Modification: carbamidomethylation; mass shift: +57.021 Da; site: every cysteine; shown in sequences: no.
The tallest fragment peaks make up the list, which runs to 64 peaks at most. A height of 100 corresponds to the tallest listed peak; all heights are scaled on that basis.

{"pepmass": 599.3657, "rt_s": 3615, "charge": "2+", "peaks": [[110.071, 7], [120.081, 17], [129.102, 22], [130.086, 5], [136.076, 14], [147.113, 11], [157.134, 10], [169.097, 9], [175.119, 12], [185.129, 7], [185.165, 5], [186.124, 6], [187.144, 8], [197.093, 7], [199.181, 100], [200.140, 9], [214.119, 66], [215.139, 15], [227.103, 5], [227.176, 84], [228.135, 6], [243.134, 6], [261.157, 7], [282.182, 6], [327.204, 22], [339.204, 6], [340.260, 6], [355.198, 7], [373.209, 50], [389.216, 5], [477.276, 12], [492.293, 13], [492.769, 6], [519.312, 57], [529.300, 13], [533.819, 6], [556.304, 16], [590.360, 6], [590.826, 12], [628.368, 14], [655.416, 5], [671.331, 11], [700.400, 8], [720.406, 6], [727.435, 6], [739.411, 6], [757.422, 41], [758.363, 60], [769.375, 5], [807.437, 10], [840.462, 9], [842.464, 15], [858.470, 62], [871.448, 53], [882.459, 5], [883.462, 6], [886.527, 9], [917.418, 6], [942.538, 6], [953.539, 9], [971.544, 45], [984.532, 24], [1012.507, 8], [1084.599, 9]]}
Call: LLLTGTPLQNK (confidence 0.50); alternatively ILLTGTPLQNK (confidence 0.50)
I/L variants: identical fragment masses.
Interpreted peaks (best match):
199.181 → a2
227.176 → b2
858.470 → y8
373.209 → internal-LTGT
757.422 → y7
129.102 → y1-18
477.276 → y9-18^2+
147.113 → y1
840.462 → y8-18
953.539 → y9-18
700.400 → y6
261.157 → y2
340.260 → b3
739.411 → y7-18
590.360 → precursor-18^2+
339.204 → internal-PLQ
533.819 → y10-18^2+
130.086 → y1-17
389.216 → y3

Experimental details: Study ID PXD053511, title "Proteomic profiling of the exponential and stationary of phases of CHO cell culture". Taxonomy: Cricetulus griseus. Conditions of this sample: strain: CHO-K1GS (non-antibody producing); material: cell pellet; medium: CD FortiCHO with 4 mM L-glutamine; treatment: cycloheximide before harvest; dose: 100 µg/ml for 5 min; time: 96 h (exponential phase). Proteins were cut into peptides with trypsin. The instrument in this experiment was Orbitrap Eclipse; ions were fragmented by HCD.